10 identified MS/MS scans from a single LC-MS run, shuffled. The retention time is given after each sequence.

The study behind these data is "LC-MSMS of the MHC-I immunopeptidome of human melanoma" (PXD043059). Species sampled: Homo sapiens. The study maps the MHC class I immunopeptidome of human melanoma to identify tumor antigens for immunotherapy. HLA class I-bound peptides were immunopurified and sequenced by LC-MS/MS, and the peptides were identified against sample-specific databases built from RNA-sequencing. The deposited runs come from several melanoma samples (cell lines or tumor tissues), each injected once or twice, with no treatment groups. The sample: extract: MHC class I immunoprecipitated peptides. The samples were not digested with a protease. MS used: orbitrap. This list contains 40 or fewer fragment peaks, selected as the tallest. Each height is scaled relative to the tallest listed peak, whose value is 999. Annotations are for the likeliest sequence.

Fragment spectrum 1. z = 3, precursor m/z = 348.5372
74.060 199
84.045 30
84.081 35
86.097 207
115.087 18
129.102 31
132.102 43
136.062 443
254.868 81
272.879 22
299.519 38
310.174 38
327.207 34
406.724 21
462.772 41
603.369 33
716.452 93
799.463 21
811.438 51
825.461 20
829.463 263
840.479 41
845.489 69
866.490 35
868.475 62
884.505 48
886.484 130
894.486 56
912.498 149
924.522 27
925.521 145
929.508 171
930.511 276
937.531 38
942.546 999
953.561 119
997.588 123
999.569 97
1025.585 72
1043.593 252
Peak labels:
132.102 → y1
716.452 → y6
845.489 → y7
942.546 → y8
825.461 → b7
912.498 → b8
924.522 → y8-H2O
925.521 → y8-NH3
462.772 → y8-H2O^2
894.486 → b8-H2O
74.060 → a1
884.505 → a8
1043.593 → precursor
84.045 → Imm-E-H2O
84.081 → Imm-K-NH3
86.097 → Imm-L/I
Match: TPERRKGSL [secure]
Retention time: 15.6 min

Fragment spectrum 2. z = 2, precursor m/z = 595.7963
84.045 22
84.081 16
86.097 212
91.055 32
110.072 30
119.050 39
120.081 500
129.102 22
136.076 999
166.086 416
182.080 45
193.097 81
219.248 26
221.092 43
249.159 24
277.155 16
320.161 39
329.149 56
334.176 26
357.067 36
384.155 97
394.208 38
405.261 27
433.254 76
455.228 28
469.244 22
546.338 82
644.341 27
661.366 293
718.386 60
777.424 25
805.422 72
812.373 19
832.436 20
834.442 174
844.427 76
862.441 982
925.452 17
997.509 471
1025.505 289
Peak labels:
166.086 → y1
329.149 → y2
433.254 → b3
546.338 → b4
661.366 → b5
718.386 → b6
805.422 → b7
862.441 → b8
1025.505 → b9
644.341 → b5-NH3
394.208 → b7-H2O^2
844.427 → b8-H2O
405.261 → a3
777.424 → a7
834.442 → a8
997.509 → a9
193.097 → int. GY-CO
221.092 → int. GY
249.159 → int. YI-CO
277.155 → int. YI
86.097 → Imm-L/I
120.081 → Imm-F
136.076 → Imm-Y
Match: RYILDGSGYF [secure]
Retention time: 83.6 min

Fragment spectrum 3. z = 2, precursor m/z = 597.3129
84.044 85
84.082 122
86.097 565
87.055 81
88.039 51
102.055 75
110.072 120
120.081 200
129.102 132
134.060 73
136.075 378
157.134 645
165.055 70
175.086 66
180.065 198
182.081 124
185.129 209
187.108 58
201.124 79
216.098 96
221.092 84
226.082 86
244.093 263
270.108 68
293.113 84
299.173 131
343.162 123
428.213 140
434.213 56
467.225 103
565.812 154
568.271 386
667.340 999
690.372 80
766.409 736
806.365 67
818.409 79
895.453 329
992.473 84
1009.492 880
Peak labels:
182.081 → y1
467.225 → y3
568.271 → y4
667.340 → y5
766.409 → y6
895.453 → y7
1009.492 → y8
185.129 → b2
299.173 → b3
428.213 → b4
293.113 → y2-H2O
992.473 → y8-NH3
157.134 → a2
201.124 → int. VT
216.098 → int. NE-CO
226.082 → int. NE-H2O
244.093 → int. NE
343.162 → int. NEV
84.044 → Imm-E-H2O
86.097 → Imm-L/I
87.055 → Imm-N
102.055 → Imm-E
136.075 → Imm-Y
Match: AINEVVTREY [secure]
Retention time: 56.3 min

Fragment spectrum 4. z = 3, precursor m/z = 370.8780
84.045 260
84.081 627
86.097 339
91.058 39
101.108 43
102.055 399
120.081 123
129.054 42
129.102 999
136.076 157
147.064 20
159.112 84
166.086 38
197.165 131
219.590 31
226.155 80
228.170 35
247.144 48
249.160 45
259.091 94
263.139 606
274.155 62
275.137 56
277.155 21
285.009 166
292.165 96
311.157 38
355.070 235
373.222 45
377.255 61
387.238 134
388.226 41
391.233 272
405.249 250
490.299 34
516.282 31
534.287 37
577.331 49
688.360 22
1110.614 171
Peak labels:
166.086 → y1
263.139 → y2
391.233 → y3
490.299 → y4
577.331 → y5
292.165 → b2
405.249 → b3
534.287 → b4
373.222 → y3-H2O
688.360 → y6-H2O
274.155 → b2-H2O
275.137 → b2-NH3
387.238 → b3-H2O
388.226 → b3-NH3
516.282 → b4-H2O
101.108 → a1
377.255 → a3
1110.614 → precursor
226.155 → int. KP
228.170 → int. VK
249.160 → int. YL-CO
277.155 → int. YL
84.045 → Imm-E-H2O
84.081 → Imm-K-NH3
86.097 → Imm-L/I
102.055 → Imm-E
120.081 → Imm-F
136.076 → Imm-Y
Match: KYLESVKPF [secure]
Retention time: 60.5 min

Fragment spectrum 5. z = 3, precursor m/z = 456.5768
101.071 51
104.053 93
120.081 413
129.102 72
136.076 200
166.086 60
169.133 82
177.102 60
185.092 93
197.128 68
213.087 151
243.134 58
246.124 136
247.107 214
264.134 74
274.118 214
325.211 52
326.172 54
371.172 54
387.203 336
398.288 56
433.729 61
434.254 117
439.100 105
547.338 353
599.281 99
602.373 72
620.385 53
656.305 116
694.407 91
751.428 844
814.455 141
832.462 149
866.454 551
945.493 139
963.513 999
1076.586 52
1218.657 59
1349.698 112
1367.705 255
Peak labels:
434.254 → y3
547.338 → y4
694.407 → y5
751.428 → y6
866.454 → y7
433.729 → y7^2
963.513 → y8
1076.586 → y9
1218.657 → b10
945.493 → y8-H2O
274.118 → b2-H2O
387.203 → b3-H2O
599.281 → b5-H2O
656.305 → b6-H2O
101.071 → a1
264.134 → a2
1367.705 → precursor
185.092 → int. PD-CO
213.087 → int. PD
326.172 → int. LPD
398.288 → int. LRK
104.053 → Imm-M
120.081 → Imm-F
136.076 → Imm-Y
Match: QYLPDGFLRKM [secure]
Retention time: 79.1 min

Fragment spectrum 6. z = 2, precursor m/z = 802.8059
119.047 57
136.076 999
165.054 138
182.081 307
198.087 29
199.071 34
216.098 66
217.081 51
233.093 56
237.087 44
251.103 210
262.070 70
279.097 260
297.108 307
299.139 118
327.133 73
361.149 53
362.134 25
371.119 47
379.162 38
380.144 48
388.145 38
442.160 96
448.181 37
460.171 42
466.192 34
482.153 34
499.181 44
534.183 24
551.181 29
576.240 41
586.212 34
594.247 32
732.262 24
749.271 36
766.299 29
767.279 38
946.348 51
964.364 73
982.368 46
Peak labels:
182.081 → y1
297.108 → y2
460.171 → y3
251.103 → b2
379.162 → b3
466.192 → b4
594.247 → b5
766.299 → b7
982.368 → b9
279.097 → y2-H2O
442.160 → y3-H2O
233.093 → b2-H2O
361.149 → b3-H2O
362.134 → b3-NH3
448.181 → b4-H2O
576.240 → b5-H2O
749.271 → b7-NH3
964.364 → b9-H2O
198.087 → int. SQ-H2O
199.071 → int. SE-H2O
216.098 → int. SQ
217.081 → int. SE
299.139 → int. YY-CO
327.133 → int. YY
380.144 → int. SEY
388.145 → int. SQGD
136.076 → Imm-Y
Match: YSQSQGDSEYYDY [secure]
Retention time: 57.8 min

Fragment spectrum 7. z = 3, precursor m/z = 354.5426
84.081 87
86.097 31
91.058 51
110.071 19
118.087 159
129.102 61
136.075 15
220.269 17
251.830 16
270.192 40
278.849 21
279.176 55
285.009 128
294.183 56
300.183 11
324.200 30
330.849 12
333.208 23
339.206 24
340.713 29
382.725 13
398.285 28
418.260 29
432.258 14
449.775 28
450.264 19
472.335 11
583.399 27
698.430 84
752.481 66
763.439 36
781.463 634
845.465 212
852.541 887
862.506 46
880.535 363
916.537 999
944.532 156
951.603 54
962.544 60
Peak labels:
118.087 → y1
270.192 → b2
398.285 → b3
583.399 → b5
698.430 → b6
845.465 → b7
944.532 → b8
340.713 → b6-H2O^2
781.463 → b7-CH4SO
880.535 → b8-CH4SO
916.537 → a8
333.208 → precursor-CH4SO^3
84.081 → Imm-K-NH3
86.097 → Imm-L/I
Match: RLKGKDM(ox)VV [secure]
Retention time: 22.3 min

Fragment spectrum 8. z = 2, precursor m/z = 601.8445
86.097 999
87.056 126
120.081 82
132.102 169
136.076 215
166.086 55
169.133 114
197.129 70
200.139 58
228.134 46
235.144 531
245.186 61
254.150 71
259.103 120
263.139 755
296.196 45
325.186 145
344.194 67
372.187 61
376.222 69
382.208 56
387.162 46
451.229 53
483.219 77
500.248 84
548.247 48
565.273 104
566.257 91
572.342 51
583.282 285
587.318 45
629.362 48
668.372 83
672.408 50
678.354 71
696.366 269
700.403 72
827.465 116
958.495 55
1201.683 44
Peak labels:
132.102 → y1
245.186 → y2
827.465 → y9
263.139 → b2
376.222 → b3
572.342 → b5
629.362 → b6
700.403 → b7
958.495 → b10
235.144 → a2
672.408 → a7
169.133 → int. PV-CO
197.129 → int. PV
200.139 → int. NI-CO
228.134 → int. NI
254.150 → int. PVG
259.103 → int. GSN
325.186 → int. PVGA
372.187 → int. GSNI
382.208 → int. PVGAG
86.097 → Imm-L/I
87.056 → Imm-N
136.076 → Imm-Y
Match: VYLPVGAGSNIL [secure]
Retention time: 98.7 min

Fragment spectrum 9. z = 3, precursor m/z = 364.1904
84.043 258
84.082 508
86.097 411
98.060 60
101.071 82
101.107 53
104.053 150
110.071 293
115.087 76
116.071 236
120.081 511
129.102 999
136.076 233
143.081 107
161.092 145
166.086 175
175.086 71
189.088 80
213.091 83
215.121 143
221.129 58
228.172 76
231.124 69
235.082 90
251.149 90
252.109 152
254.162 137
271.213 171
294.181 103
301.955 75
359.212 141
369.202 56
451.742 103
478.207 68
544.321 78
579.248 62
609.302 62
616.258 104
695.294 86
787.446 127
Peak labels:
166.086 → y1
294.181 → y2
544.321 → y4
787.446 → y6
451.742 → y7^2
189.088 → b2
161.092 → a2
84.082 → Imm-K-NH3
86.097 → Imm-L/I
101.107 → Imm-K
110.071 → Imm-H
120.081 → Imm-F
Match: STDDKHLKF [secure]
Retention time: 35.7 min

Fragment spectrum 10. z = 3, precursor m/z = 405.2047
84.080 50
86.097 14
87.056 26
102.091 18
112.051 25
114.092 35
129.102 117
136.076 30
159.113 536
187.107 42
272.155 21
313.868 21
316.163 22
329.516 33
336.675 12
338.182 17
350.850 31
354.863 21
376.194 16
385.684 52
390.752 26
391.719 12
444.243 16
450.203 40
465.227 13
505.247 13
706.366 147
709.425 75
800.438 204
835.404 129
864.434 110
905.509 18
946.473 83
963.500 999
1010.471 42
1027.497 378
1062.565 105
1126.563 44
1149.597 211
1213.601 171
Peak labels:
338.182 → y2
385.684 → y5^2
450.203 → y6^2
1027.497 → y7
1126.563 → y8
376.194 → y8^3
187.107 → b2
444.243 → b4
706.366 → y5-CH4SO
835.404 → y6-CH4SO
963.500 → y7-CH4SO
1010.471 → y7-NH3
505.247 → y7-H2O^2
1062.565 → y8-CH4SO
159.113 → a2
1213.601 → precursor
84.080 → Imm-K-NH3
136.076 → Imm-Y
Match: SVKEM(ox)RERY [secure]
Retention time: 17.8 min